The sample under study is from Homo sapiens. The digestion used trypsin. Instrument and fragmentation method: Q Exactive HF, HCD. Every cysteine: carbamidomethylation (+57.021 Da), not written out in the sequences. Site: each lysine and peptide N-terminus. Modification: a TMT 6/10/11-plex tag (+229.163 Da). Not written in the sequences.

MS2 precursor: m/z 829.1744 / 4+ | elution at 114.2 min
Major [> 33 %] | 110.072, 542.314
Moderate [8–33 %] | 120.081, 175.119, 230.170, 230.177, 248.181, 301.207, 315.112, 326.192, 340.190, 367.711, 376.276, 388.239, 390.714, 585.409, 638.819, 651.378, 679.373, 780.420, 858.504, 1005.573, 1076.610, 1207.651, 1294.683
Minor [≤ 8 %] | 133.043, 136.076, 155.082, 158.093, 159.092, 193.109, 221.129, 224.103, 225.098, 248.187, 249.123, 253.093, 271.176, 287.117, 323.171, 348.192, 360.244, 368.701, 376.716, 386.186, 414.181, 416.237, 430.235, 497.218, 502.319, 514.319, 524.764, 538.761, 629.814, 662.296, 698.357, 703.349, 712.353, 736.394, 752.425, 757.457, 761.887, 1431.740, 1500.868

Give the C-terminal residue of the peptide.
R (arginine).

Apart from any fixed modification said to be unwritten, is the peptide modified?
Negative.

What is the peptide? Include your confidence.
ASPGHTPGCVTFVLNDHSMAFTGDALLIR 0.99

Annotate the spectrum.
ion	m/z
imm(H)	110.072
imm(F)	120.081
imm(C(cam))	133.043
internal PG	155.082
y1-NH3+	158.093
y1+	175.119
internal TF-CO	221.129
internal HS	225.098
cleaved tag	230.170
internal TF	249.123
internal DH	253.093
y2-NH3+	271.176
b1+	301.207
internal PGC	315.112
b5++	340.190
internal VTF	348.192
a2+	360.244
b2+	388.239
b6++	390.714
internal PGCV	414.181
b7-H2O++	430.235
a4+	514.319
b9-H2O++	538.761
b4+	542.314
y5+	585.409
b11-H2O++	638.819
a5+	651.378
internal PGCVTF	662.296
b5+	679.373
b12-H2O++	712.353
a6+	752.425
y7+	757.457
b13-H2O++	761.887
b6+	780.420
y8+	858.504
y9+	1005.573
y10+	1076.610
y11+	1207.651
y12+	1294.683
y13+	1431.740